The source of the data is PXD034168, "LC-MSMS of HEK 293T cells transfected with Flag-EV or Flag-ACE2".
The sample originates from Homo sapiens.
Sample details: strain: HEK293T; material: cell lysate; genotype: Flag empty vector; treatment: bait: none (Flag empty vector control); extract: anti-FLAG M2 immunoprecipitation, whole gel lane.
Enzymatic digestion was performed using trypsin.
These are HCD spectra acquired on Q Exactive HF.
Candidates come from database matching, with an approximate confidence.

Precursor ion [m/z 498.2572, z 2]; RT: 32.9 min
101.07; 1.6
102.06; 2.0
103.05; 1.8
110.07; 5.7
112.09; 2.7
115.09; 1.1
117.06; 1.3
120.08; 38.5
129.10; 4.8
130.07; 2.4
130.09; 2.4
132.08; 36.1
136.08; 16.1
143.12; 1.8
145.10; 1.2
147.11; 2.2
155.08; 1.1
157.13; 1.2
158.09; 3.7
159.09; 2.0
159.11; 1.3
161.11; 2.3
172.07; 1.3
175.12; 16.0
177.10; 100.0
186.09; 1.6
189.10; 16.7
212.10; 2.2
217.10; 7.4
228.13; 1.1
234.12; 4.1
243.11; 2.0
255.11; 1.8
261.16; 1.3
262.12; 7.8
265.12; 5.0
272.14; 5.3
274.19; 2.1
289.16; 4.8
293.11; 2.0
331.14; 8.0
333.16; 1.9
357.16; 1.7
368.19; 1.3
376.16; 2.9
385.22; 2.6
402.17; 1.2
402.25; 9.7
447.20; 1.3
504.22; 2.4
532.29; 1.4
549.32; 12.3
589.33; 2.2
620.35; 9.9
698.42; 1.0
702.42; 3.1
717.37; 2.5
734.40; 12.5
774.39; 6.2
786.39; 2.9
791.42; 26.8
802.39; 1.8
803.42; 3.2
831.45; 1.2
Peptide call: [+57.0215]-FGNAFLNR
Confidence: 0.85
Precursor error: +1.4 ppm
Intensity explained: 64%
Bond coverage: 7 of 7
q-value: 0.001
Measured neutral mass: 994.500 Da
Ion assignments: 112.09 is imm R-NH3, 120.08 is imm F, 158.09 is y1-NH3, 172.07 is internal GN, 175.12 is y1, 177.10 is a1, 186.09 is internal NA, 228.13 is internal LN, 234.12 is a2, 243.11 is internal GNA, 261.16 is internal FL, 262.12 is b2, 272.14 is y2-NH3, 289.16 is y2, 333.16 is internal NAF, 376.16 is b3, 385.22 is y3-NH3, 402.25 is y3, 447.20 is b4, 532.29 is y4-NH3, 549.32 is y4, 620.35 is y5, 717.37 is y6-NH3, 734.40 is y6, 774.39 is y7-NH3, 791.42 is y7